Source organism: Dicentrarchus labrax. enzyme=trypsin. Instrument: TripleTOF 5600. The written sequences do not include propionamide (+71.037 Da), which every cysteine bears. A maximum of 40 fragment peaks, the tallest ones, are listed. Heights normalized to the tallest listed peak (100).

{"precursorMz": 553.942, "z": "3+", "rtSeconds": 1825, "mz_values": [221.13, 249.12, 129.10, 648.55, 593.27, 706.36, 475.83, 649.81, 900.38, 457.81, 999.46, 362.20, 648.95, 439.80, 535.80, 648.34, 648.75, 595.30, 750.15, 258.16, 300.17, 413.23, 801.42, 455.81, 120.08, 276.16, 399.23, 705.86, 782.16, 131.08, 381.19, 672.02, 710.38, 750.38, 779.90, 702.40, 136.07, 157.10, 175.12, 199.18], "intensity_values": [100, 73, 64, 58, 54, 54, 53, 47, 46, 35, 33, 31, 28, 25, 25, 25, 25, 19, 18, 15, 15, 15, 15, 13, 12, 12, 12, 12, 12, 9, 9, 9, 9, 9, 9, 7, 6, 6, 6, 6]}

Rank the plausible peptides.
TFLIWVNEEDHTR (almost certain, 99%)

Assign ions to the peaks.
120.08,F immonium
175.12,y1
221.13,a2
249.12,b2
258.16,y2-H2O
300.17,internal-IW
362.20,b3
413.23,y3
593.27,y9^2
649.81,y10^2
706.36,y11^2
779.90,y12^2
900.38,y7
999.46,y8

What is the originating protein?
Creatine kinase S-type, mitochondrial (ckmt2a, A0A8C4E240), residues 277 to 289.